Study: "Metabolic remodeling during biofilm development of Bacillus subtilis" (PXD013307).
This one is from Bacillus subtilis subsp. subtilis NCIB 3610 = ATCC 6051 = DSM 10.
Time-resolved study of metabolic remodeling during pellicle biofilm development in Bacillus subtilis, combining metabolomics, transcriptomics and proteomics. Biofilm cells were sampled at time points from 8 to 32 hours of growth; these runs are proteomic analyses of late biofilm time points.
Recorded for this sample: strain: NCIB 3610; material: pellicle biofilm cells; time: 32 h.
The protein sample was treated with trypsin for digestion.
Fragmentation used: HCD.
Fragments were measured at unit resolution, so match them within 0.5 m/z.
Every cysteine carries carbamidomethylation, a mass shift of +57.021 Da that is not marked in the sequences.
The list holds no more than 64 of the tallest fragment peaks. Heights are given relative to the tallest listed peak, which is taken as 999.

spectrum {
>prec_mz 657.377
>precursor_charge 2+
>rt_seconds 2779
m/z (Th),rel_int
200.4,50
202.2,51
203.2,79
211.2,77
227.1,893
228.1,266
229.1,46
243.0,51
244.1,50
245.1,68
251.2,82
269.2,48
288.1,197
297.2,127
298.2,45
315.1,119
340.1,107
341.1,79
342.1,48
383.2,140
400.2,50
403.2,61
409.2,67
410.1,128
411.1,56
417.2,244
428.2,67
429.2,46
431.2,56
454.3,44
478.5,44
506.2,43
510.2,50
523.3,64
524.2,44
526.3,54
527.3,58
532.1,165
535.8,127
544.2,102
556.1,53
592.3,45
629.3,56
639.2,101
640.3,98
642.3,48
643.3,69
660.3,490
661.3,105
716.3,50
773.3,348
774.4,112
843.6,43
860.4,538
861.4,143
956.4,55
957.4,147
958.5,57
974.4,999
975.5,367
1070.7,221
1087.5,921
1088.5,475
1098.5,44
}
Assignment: LIINSIQDELR
Match confidence: 99%
Lower-ranked matches: none
Formula: C57H100N16O19 | Theoretical neutral mass: 1312.7351 Da | Bond coverage: 8 of 10 | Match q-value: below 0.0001 | From protein: ATP-dependent helicase/deoxyribonuclease subunit B (addB, P23477) | Residues: 17-27 | Species: Bacillus subtilis | Neutral mass: 1312.739 Da | Residues whose order the peaks leave open: L10-R11
Fragment annotation:
974.4  y8
1087.5  y9
227.1  b2
860.4  y7
660.3  y5
1088.5  y9 iso1
975.5  y8 iso1
773.3  y6
417.2  y3
288.1  y2
532.1  y4
957.4  y8-NH3
861.4  y7 iso1
774.4  y6 iso1
340.1  b3
661.3  y5 iso1
544.2  y9(2+)
643.3  y5-NH3
523.3  b5-H2O
958.5  y8-NH3 iso1
956.4  y8-H2O
400.2  y3-NH3
642.3  y5-H2O
454.3  b4